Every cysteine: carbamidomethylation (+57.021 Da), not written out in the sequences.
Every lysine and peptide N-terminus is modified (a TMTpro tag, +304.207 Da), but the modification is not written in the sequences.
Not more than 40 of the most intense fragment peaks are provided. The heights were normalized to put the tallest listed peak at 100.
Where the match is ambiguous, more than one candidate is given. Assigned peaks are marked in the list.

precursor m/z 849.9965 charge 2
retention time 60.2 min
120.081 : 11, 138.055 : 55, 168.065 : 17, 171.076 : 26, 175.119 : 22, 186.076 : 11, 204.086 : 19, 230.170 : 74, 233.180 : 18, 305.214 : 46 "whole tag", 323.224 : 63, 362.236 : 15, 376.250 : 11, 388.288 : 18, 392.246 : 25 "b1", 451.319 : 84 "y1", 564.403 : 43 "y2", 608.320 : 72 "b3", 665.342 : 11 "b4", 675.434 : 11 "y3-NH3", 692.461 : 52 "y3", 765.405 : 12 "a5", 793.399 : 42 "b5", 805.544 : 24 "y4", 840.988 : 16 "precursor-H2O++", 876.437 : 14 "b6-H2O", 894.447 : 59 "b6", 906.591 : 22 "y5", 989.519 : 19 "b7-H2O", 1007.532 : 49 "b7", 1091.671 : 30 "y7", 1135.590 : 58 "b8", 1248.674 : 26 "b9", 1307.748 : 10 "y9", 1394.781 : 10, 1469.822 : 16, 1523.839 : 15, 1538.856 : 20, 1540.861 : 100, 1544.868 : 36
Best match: STN[Deamidated]GQTIQLK [firm, 98%]
Chemical formula: C61[13C]14H129N15[15N]4O24; Cleavages seen: 8 of 9; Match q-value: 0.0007; Protein match: Osteomodulin (OMD, Q99983); Precursor neutral mass: 1697.978 Da; Order not shown by the fragments: T2-N3

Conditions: The origin of the sample is Homo sapiens. The digesting enzyme was trypsin. Measured on Orbitrap Exploris 480 (HCD).